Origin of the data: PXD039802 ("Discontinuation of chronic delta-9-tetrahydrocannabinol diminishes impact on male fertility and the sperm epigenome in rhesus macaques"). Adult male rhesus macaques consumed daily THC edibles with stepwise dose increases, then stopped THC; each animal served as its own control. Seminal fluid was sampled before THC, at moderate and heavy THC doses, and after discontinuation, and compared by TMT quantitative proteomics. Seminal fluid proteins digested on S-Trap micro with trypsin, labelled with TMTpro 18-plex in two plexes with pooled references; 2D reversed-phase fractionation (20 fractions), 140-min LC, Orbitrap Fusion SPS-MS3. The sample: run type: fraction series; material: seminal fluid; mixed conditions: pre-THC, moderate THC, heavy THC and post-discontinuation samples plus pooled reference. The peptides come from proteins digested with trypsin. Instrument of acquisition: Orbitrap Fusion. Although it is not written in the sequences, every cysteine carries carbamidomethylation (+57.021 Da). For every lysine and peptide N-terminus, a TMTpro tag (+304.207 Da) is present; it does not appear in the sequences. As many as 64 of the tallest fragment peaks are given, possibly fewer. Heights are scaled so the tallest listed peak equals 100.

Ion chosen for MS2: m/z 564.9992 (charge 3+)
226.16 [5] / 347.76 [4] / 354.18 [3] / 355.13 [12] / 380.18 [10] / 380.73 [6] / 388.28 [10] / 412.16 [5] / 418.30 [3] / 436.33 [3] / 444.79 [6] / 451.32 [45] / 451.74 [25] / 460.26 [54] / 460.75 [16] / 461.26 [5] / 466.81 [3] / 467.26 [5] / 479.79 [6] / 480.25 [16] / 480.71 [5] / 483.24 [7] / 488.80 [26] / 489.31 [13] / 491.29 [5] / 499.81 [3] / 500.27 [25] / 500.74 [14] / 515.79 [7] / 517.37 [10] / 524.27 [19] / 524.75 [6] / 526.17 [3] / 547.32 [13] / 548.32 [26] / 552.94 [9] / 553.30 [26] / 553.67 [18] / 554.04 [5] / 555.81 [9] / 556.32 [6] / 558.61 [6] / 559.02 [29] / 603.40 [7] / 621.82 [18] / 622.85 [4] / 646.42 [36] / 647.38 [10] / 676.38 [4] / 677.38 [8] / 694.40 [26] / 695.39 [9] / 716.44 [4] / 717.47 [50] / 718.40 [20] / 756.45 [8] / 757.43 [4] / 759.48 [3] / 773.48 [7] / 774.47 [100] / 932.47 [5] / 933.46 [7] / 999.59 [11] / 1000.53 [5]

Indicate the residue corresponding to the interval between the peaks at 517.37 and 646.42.
It works out to 129.05, which fits glutamate (E) (residue mass 129.04).

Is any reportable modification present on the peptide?
No, there is none to report.

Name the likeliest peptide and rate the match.
* LVEAGPQENK, probability 0.99

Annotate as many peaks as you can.
| m/z | ion |
|---|---|
| 451.32 | y1 |
| 226.16 | y1++ |
| 694.40 | y3 |
| 460.26 | y5++ |
| 418.30 | b1 |
| 517.37 | b2 |
| 646.42 | b3 |
| 717.47 | b4 |
| 774.47 | b5 |
| 999.59 | b7 |
| 548.32 | y2-NH3 |
| 676.38 | y3-H2O |
| 677.38 | y3-NH3 |
| 451.74 | y5-NH3++ |
| 479.79 | y6-H2O++ |
| 480.25 | y6-NH3++ |
| 515.79 | y7-NH3++ |
| 756.45 | b5-H2O |
| 559.02 | p-H2O+++ |

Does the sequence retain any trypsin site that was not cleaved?
Count: 0.

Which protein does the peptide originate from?
Carbonic anhydrase (CA4, F6PNY6), residues 277 to 286; the same sequence is also encoded elsewhere (other genes: 1).

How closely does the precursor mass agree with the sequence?
Computed m/z 564.9974, giving +3.2 ppm error.

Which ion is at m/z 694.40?
The ion observed at m/z 694.40 is y3. It represents the last 3 residues (ENK), charge 1+.